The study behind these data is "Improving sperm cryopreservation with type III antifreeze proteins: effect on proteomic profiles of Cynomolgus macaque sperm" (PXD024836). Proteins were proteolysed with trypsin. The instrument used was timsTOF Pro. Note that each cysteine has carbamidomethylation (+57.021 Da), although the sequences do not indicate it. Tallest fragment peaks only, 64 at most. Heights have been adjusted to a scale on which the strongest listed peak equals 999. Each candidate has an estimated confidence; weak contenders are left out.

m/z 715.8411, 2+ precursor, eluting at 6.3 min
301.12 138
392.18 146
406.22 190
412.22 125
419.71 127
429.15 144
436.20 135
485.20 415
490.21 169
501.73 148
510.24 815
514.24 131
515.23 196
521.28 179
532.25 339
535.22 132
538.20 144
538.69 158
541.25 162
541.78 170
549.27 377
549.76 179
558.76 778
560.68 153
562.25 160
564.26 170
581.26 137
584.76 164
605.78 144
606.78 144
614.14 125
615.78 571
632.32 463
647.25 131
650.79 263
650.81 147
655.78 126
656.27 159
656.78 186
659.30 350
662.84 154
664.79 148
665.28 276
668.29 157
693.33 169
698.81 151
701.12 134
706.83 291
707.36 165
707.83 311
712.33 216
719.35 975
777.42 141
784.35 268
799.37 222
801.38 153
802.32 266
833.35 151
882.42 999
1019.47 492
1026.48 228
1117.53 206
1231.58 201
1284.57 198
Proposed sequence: LSNPHYSPETSAK
Posterior probability: 0.99
Monoisotopic mass: 1429.6838 Da
Mass error: -11.3 ppm
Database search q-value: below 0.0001
Neutral mass: 1429.668 Da
Order not fixed by the main ion series: P8-A12
Assignments:
412.22 b4
501.73 y9-NH3++
510.24 y9++
521.28 a5
532.25 b5-NH3
549.27 b5
549.76 y10-H2O++
558.76 y10++
606.78 y11-H2O++
615.78 y11++
632.32 y6
650.79 y12-NH3++
659.30 y12++
712.33 b6
719.35 y7
799.37 b7
882.42 y8
1019.47 y9
1284.57 b12